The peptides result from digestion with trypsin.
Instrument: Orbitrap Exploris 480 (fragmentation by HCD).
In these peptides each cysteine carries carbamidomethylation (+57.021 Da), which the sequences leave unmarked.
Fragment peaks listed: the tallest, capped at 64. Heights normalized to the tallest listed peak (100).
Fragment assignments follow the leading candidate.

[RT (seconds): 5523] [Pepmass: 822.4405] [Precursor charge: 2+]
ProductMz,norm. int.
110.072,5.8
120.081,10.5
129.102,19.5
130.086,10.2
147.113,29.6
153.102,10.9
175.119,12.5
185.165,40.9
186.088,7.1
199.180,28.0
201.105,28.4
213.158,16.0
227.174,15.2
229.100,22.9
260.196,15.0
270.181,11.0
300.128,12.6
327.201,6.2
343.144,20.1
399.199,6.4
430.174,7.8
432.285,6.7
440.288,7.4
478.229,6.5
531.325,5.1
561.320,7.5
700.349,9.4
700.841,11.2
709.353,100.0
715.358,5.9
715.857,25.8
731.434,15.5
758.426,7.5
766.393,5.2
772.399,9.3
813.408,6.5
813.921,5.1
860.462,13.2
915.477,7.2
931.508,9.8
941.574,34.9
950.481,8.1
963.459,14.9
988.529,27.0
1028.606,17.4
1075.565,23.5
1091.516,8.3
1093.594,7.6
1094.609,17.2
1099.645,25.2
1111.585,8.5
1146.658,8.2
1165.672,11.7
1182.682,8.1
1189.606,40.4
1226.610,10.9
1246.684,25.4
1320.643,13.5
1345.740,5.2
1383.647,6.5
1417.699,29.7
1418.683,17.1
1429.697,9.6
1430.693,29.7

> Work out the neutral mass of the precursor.
1642.866 Da, from (m/z − 1.00728) × 2.

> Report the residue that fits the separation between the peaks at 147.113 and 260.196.
A gap of 113.083 fits leucine or isoleucine (L/I), residue mass 113.084.

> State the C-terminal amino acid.
Lysine, symbol K.

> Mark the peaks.
y1-18 = 129.102, y1-17 = 130.086, y1 = 147.113, a2 = 199.180, int PM-28 = 201.105, b2 = 227.174, int PM = 229.100, y2 = 260.196, int PMN = 343.144, int PMNS = 430.174, y4 = 432.285, y5 = 561.320, y14-18^2 = 700.349, y14-17^2 = 700.841, y14^2 = 709.353, y7 = 731.434, b8-18 = 766.393, precursor-17^2 = 813.921, y8 = 860.462, y9 = 931.508, y10 = 988.529, y11 = 1075.565, y12 = 1189.606, y13 = 1320.643, y14 = 1417.699

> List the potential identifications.
ILPMNSGAEAVETAIK (confidence 0.99)
Likely interfering peptide: ANNVM[Oxidation]ASPLTVALATR (2+), giving y1 = 175.119, b2 = 186.088, b3 = 300.128, b4 = 399.199, y5 = 531.325, y9 = 941.574, y10 = 1028.606, y11 = 1099.645, y12 = 1246.684, y13 = 1345.740